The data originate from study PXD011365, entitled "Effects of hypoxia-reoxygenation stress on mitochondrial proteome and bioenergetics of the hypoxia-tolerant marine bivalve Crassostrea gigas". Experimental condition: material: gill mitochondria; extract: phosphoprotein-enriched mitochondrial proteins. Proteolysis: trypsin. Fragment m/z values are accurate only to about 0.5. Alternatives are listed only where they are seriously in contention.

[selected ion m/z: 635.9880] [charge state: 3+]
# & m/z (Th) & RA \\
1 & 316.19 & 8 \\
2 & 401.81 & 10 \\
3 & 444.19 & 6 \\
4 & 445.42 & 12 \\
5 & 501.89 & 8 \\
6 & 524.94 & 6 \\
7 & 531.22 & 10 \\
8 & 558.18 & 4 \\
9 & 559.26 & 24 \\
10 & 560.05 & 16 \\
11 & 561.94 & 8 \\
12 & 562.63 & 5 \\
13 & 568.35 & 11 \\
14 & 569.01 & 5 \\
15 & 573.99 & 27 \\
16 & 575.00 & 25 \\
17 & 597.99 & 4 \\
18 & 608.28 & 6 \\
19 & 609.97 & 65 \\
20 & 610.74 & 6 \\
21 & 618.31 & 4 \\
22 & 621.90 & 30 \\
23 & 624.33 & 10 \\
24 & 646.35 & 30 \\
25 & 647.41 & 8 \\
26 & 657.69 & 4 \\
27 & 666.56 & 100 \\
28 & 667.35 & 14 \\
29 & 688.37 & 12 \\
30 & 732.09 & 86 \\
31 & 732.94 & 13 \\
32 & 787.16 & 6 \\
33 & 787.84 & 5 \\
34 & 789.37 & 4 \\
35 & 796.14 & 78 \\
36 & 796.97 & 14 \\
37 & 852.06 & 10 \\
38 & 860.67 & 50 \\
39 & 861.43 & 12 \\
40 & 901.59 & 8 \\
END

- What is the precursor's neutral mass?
  The neutral mass is 1904.942 Da, from (m/z − 1.00728) × 3.

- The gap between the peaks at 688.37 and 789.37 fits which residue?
  The gap equals 101.00 and corresponds to threonine (T), which has a residue mass of 101.05.

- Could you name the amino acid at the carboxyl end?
  Arginine, i.e. R.

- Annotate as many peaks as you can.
  y5 646.35 | y6 2+ 401.81 | y7 2+ 445.42 | y8 2+ 501.89 | y9 2+ 559.26 | y10 2+ 609.97 | y11 2+ 666.56 | y12 2+ 732.09 | y13 2+ 796.14 | y14 2+ 860.67 | y14 3+ 573.99 | b3 316.19 | b4 444.19 | b6 688.37 | b7 789.37 | b5-NH3 558.18 | b11-H2O 2+ 621.90 | y13 3+ or y4-H2O 531.22 | y5 M+1 647.41

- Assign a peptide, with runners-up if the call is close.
  DAEQMLTDLSRPINFR [almost certain]

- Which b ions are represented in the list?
  b3, b4, b6 and b7.

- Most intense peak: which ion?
  The identity of the m/z 666.56 peak is y11 2+: the last 11 residues (LTDLSRPINFR), charge 2+.

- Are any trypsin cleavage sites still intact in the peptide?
  No.

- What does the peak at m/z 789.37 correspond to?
  The ion b7 gives the peak at m/z 789.37; it corresponds to the first 7 residues (DAEQMLT), charge 1+.